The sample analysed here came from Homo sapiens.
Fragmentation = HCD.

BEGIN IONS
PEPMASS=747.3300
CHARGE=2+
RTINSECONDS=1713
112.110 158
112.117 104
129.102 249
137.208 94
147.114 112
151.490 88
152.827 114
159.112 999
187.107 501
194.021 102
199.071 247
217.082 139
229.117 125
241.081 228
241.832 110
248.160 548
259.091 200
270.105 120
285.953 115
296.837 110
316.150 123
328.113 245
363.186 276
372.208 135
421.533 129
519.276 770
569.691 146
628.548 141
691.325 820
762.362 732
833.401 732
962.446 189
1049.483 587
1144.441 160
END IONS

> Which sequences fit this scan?
SVEESEAAGDGVDTK (prob. 0.99)

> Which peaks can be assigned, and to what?
159.11: a2
691.33: y7
519.28: y5
833.40: y9
762.36: y8
1049.48: y11
248.16: y2
187.11: b2
363.19: y3
129.10: y1-18
199.07: ES-18 internal
241.08: EE-18 internal
259.09: EE internal
962.45: y10
217.08: ES internal
229.12: VE internal
316.15: b3
147.11: y1

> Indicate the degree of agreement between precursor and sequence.
The theoretical m/z is 747.3337, which gives an error of -5.0 ppm.

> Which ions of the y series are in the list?
y1, y2, y3, y5, y7, y8, y9, y10 and y11.